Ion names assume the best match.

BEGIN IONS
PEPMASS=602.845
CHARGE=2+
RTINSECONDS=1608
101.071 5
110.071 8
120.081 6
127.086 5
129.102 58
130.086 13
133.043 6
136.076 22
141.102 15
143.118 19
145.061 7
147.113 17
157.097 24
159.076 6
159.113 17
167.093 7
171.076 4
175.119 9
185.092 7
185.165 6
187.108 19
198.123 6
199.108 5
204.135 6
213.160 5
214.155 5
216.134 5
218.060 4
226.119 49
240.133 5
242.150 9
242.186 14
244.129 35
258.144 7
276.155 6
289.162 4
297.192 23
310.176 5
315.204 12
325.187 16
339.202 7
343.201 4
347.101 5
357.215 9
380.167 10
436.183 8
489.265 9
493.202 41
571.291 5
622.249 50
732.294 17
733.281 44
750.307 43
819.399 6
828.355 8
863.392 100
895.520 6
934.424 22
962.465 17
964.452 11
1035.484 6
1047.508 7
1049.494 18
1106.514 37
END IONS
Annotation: [(110.071, "immonium H"), (120.081, "immonium F"), (129.102, "y1-H2O"), (130.086, "y1-NH3"), (136.076, "immonium Y"), (147.113, "y1"), (310.176, "y2"), (489.265, "y7 2+"), (571.291, "y4"), (895.520, "b7")]
Call: KVH(+57.02)VIFNYK
Assignment confidence: tentative

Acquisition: The origin of the sample is Equus caballus. Experimental condition: material: embryo (conceptus). The digest was prepared with trypsin. The instrument was Q Exactive HF, and the fragmentation method was HCD.